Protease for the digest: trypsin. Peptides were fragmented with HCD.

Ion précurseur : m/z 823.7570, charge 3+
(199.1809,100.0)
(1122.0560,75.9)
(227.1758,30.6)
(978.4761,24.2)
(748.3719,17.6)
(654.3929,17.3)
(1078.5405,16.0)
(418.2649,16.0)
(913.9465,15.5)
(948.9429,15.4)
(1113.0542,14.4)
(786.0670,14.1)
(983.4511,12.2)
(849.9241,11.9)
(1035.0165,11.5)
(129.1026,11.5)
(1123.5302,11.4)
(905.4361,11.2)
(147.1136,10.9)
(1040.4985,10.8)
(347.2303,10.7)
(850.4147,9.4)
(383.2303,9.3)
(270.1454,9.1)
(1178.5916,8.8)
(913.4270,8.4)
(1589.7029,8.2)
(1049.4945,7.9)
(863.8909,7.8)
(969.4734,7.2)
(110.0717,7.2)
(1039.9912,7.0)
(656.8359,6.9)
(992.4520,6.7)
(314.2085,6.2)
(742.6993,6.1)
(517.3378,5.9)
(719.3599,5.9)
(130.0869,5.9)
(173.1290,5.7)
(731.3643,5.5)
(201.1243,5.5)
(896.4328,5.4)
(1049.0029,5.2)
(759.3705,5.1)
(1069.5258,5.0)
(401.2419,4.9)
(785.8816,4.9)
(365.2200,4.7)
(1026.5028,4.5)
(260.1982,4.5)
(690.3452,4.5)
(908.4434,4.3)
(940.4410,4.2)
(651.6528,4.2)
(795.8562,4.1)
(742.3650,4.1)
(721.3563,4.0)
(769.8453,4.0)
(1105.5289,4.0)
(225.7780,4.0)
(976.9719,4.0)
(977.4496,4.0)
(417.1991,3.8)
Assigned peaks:
- y1, 147.1136
- y2, 260.1982
- y3, 347.2303
- y4, 418.2649
- y5, 517.3378
- y6, 654.3929
- y10, 1069.5258
- y12++, 656.8359
- y13++, 721.3563
- y14++, 785.8816
- y15++, 849.9241
- y16++, 913.9465
- y17++, 978.4761
- y18++, 1035.0165
- y19++, 1078.5405
- y19+++, 719.3599
- y20++, 1122.0560
- y20+++, 748.3719
- y21++, 1178.5916
- y21+++, 786.0670
- b2, 227.1758
- b3, 314.2085
- b4, 401.2419
- b16++, 908.4434
- b17++, 976.9719
- b18++, 1026.5028
- b20++, 1105.5289
- y1-H2O, 129.1026
- y1-NH3, 130.0869
- y4-NH3++, 201.1243
- y16-NH3++, 905.4361
- y17-H2O++, 969.4734
- y20-H2O++, 1113.0542
- b4-H2O, 383.2303
- a2, 199.1809
- int SSIE, 417.1991
- H immonium, 110.0717
Peptide call: IISSIEQKEESRGNEDHVASIK (99%)
Mods: none | Theoretical neutral mass: 2468.2507 Da | Precursor mass error: -0.6 ppm | Intensity explained: 74% | Cleavages seen: 17 of 21 | Observed mass: 2468.249 Da | Order taken from the database: S11-R12, G13-D16